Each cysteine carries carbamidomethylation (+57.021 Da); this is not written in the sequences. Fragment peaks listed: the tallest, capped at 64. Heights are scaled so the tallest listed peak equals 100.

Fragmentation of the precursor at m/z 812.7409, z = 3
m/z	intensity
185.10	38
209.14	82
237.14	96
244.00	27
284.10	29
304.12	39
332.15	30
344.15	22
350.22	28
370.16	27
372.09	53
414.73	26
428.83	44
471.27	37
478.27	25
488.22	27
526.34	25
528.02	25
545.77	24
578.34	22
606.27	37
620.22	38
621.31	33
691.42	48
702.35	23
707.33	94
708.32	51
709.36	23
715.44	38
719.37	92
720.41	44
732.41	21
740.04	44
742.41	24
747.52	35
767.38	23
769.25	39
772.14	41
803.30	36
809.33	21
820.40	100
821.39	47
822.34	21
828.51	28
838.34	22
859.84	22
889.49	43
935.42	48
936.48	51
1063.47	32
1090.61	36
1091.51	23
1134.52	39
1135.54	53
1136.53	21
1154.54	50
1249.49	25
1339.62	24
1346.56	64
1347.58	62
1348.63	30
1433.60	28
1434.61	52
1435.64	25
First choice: HVLQQLHFSPDAQDISSLMNR (very strong, 99%)
Mods: none; Formula: C105H166N32O33S; Precursor mass error: -0.3 ppm; Explained intensity: 57%; Backbone bonds with an ion: 16 of 20; Protein match: Fructose-1,6-bisphosphatase class 1 (fbp, Q118F5); Residues: 30-50; Neutral mass: 2435.201 Da; Order not shown by the fragments: S17-R21
Ion assignments: 820.40 -> y7 | 237.14 -> b2 | 707.33 -> y6 | 719.37 -> b6 | 209.14 -> a2 | 1346.56 -> y12 | 1347.58 -> y12 M+1 | 708.32 -> y6 M+1 | 935.42 -> y8 | 821.39 -> y7 M+1 | 720.41 -> b6 M+1 | 428.83 -> b7(2+) | 304.12 -> b5(2+) | 1134.52 -> y10 | 620.22 -> y5 | 606.27 -> b5 | 1090.61 -> b9 | 1063.47 -> y9 | 332.15 -> b3-H2O | 350.22 -> b3 | 1433.60 -> y13 | 828.51 -> a7 | 478.27 -> b4 | 1249.49 -> y11 | 742.41 -> b13-H2O(2+) | 545.77 -> b9(2+) | 702.35 -> b6-NH3 | 1091.51 -> b9 M+1 | 767.38 -> y20(3+) | 578.34 -> a5 | 838.34 -> b7-H2O | 859.84 -> y15(2+) | 809.33 -> b14(2+)

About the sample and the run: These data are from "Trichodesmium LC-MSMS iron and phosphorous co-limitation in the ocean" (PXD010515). The biological source of the sample is Trichodesmium erythraeum IMS101. The peptides result from digestion with trypsin. The mass spectrometer was Orbitrap Fusion. Fragments were measured at unit resolution, so match them within 0.5 m/z.